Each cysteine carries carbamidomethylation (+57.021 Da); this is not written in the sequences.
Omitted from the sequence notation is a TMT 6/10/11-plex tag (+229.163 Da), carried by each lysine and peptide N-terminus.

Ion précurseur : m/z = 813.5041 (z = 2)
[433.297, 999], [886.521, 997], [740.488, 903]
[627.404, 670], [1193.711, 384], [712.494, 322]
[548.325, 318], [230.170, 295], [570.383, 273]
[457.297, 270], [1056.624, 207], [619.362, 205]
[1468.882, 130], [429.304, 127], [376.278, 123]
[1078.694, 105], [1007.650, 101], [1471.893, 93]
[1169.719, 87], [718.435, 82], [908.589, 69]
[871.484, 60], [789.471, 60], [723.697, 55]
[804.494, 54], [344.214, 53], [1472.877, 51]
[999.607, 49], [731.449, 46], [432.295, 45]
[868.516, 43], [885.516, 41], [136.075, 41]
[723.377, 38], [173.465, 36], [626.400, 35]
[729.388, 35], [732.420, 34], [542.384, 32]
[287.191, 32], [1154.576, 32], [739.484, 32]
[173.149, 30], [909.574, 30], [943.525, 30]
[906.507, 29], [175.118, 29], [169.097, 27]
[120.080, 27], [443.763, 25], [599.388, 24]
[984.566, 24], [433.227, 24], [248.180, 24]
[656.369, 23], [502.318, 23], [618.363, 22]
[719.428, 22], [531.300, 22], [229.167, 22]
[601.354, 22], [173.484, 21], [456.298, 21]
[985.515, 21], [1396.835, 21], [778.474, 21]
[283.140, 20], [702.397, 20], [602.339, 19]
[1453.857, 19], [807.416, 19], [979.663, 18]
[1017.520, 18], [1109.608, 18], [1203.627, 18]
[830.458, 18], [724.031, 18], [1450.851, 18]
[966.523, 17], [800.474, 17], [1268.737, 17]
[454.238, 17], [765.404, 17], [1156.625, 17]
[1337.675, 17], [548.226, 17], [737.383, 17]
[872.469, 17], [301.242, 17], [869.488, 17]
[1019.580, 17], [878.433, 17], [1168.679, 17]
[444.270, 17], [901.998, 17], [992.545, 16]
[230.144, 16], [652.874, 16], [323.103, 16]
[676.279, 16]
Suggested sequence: GGIIGIPAVAN(deam)GK [99%]
Chemical formula: C68[13C]8H130N16[15N]2O20
Matched intensity: 78%
Bond coverage: 12 of 12
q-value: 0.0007
Protein: Pyrrolo-quinoline quinone repeat domain-containing protein (CHLRE_01g017600v5, A0A2K3E5U2)
Taxon: Chlamydomonas reinhardtii
Order taken from the database: none
Identified fragments:
m/z 433.30: y2
m/z 886.52: y7
m/z 740.49: b6
m/z 627.40: b5
m/z 1193.71: b11
m/z 712.49: a6
m/z 548.33: y3
m/z 230.17: whole tag
m/z 570.38: b4
m/z 457.30: b3
m/z 1056.62: y9
m/z 619.36: y4
m/z 429.30: a3
m/z 376.28: y1
m/z 1078.69: b10
m/z 1007.65: b9
m/z 1169.72: y10
m/z 718.44: y5
m/z 789.47: y6
m/z 804.49: parent-H2O^2+
m/z 344.21: b2
m/z 999.61: y8
m/z 542.38: a4
m/z 287.19: b1
m/z 169.10: internal PA
m/z 443.76: y7^2+
m/z 531.30: y3-NH3
m/z 601.35: y4-H2O
m/z 602.34: y4-NH3
m/z 869.49: y7-NH3

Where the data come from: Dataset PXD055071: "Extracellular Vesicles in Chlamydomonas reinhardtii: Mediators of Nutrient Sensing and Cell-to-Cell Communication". Taxonomy: Chlamydomonas reinhardtii. Digestion enzyme: trypsin. Instrument: Orbitrap Fusion; fragmentation: HCD.